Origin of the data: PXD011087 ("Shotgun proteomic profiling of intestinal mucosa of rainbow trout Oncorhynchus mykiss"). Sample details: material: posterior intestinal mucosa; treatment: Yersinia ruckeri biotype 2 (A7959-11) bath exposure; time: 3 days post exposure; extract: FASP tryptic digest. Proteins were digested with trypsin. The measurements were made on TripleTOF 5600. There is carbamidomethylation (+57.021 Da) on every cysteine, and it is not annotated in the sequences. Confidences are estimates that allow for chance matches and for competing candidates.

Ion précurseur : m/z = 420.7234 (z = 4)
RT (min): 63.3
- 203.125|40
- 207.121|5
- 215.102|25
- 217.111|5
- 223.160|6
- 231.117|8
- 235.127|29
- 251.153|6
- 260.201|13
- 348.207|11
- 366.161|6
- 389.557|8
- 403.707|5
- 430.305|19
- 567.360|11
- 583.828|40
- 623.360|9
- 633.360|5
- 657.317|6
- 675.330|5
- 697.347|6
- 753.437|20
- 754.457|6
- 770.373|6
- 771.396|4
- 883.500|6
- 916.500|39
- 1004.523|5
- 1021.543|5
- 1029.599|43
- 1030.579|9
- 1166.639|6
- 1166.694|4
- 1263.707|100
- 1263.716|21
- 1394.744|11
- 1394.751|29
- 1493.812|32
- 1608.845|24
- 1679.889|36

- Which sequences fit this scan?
  ADVMPHLYWHGLLK
Confidence in the match: firm
Lower-ranked matches: none found

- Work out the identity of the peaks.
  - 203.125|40 ?
- 207.121|5 ?
- 215.102|25 int DV
- 217.111|5 ?
- 223.160|6 ?
- 231.117|8 int VM
- 235.127|29 ?
- 251.153|6 int HL
- 260.201|13 y2
- 348.207|11 int PHL
- 366.161|6 int MPH
- 389.557|8 y9^3
- 403.707|5 ?
- 430.305|19 y4
- 567.360|11 y5
- 583.828|40 y9^2
- 623.360|9 ?
- 633.360|5 ?
- 657.317|6 ?
- 675.330|5 ?
- 697.347|6 int PHLYW
- 753.437|20 y6
- 754.457|6 ?
- 770.373|6 ?
- 771.396|4 ?
- 883.500|6 ?
- 916.500|39 y7
- 1004.523|5 ?
- 1021.543|5 ?
- 1029.599|43 y8
- 1030.579|9 ?
- 1166.639|6 y9
- 1166.694|4 ?
- 1263.707|100 y10
- 1263.716|21 ?
- 1394.744|11 y11
- 1394.751|29 ?
- 1493.812|32 y12
- 1608.845|24 y13
- 1679.889|36 ?

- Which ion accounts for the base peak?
  That's y10 at m/z 1263.707, in other words the last 10 residues (PHLYWHGLLK), charge 1+.